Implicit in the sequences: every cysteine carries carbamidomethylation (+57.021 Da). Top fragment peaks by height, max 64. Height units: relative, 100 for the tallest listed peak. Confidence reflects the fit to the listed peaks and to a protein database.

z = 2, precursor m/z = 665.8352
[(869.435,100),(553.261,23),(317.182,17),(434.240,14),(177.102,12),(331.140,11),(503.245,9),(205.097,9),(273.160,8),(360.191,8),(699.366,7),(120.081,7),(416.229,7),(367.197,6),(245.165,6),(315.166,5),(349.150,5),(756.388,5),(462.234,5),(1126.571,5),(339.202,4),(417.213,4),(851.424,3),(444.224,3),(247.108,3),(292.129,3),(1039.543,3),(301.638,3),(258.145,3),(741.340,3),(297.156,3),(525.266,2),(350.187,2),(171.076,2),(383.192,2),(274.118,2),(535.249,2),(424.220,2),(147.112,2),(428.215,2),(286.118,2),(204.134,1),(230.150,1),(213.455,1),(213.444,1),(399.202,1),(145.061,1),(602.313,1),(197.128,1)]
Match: GFSGLP[+15.9949]GPVGEP[+15.9949]GK, probability 90%
PTMs: oxidation on P6 and oxidation on P12 | Elemental formula: C59H91N15O20 | Theoretical neutral mass: 1329.6565 Da | Precursor error: -0.5 ppm | Share of listed intensity explained: 81% | Cleavages seen: 11 of 13 | Protein: Collagen alpha-1(II) chain (col1a1.L, A0A1L8ESC0) | Residues: 957-970 | Organism: Xenopus laevis | Neutral mass: 1329.656 Da | Stretches of unproven order: G1-F2, G10-E11
Labelled peaks:
120.08	immonium F
145.06	internal SG
147.11	y1+
171.08	internal P[+15.9949]G
177.10	a2+
197.13	internal PV
204.13	y2+
205.10	b2+
258.15	internal SGL
274.12	b3-H2O+
292.13	b3+
317.18	y3+
331.14	b4-H2O+
349.15	b4+
350.19	y7++
367.20	internal P[+15.9949]GPV
383.19	internal PVGE
424.22	internal P[+15.9949]GPVG
428.22	y4-H2O+
434.24	a5+
444.22	b5-H2O+
462.23	b5+
503.25	y5+
553.26	internal P[+15.9949]GPVGE
602.31	y6+
699.37	y7+
756.39	y8+
851.42	y9-H2O+
869.44	y9+
1039.54	y11+
1126.57	y12+

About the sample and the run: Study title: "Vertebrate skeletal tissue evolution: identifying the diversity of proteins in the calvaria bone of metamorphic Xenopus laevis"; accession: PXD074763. organism=Xenopus laevis. Recorded for this sample: material: calvaria bone (frontoparietal); time: stage NF60 (metamorphic tadpole). Protein digestion was performed with trypsin. Measurements were performed with Q Exactive HF-X as the instrument. Note that fragments of known charge are reported as if singly charged.